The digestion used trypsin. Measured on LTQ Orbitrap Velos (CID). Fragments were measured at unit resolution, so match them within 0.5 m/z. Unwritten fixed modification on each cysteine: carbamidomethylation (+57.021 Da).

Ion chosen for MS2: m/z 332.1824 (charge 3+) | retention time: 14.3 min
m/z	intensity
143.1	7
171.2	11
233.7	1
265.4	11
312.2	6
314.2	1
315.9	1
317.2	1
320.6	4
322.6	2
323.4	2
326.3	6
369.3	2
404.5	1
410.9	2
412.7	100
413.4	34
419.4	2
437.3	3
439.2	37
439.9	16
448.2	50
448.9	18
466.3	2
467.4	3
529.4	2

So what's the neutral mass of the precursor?
Result 993.525 Da; calc: (m/z − 1.00728) × 3.

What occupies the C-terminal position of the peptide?
Residue: lysine (K).

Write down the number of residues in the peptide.
The peptide is 10 residues long.

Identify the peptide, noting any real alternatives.
VASAHPDGIK
P(correct): 99%

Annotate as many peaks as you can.
412.7 y8(2+)
448.2 y9(2+)
171.2 b2
265.4 y5(2+)
143.1 a2
326.3 precursor-H2O(3+)
529.4 y5
466.3 b5

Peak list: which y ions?
y5, y8 and y9.